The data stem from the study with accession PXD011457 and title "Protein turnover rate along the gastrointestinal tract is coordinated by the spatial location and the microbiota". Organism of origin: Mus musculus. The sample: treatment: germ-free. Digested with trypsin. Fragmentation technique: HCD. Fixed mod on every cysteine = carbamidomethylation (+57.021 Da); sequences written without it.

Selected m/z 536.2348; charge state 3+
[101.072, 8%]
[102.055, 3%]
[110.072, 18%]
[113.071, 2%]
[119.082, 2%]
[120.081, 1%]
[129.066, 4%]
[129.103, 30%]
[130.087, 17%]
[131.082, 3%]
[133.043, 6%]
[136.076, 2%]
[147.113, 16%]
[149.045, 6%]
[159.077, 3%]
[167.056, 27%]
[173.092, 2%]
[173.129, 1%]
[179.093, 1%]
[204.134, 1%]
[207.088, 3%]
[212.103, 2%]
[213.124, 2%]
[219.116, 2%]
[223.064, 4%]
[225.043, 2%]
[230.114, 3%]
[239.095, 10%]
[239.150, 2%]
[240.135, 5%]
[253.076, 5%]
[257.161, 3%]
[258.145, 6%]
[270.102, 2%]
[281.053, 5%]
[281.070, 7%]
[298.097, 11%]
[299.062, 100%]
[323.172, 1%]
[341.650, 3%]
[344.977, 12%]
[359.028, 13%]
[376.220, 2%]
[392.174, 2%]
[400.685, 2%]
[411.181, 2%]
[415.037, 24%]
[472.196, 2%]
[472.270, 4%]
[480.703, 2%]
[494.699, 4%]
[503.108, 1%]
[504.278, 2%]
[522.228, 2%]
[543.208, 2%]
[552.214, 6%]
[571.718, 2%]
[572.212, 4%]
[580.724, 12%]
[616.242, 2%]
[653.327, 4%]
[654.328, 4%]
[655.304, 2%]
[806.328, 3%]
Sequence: CHLRCTCDGATQK
Chance of being right: 0.99
PTMs: only the fixed ones
Precursor mass error: +1.0 ppm
Matched intensity: 37%
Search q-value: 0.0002
Protein: Mucin-2 (Fcgbpl1, E9PVG8)
Protein positions: 404-416
Order taken from the database: C1-H2, R4-C7, T11-Q12
Peaks accounted for:
101.072  immonium Q
110.072  immonium H
129.103  y1-H2O
130.087  y1-NH3
133.043  a1
147.113  y1
212.103  int(GAT-H2O)
230.114  int(GAT)
257.161  y2-H2O
258.145  y2-NH3
270.102  a2
298.097  b2
376.220  y3
411.181  b3
494.699  b7++
504.278  y5
543.208  b8-H2O++
552.214  b8++
571.718  b9-H2O++
572.212  b9-NH3++
580.724  b9++
616.242  b10++
655.304  y11++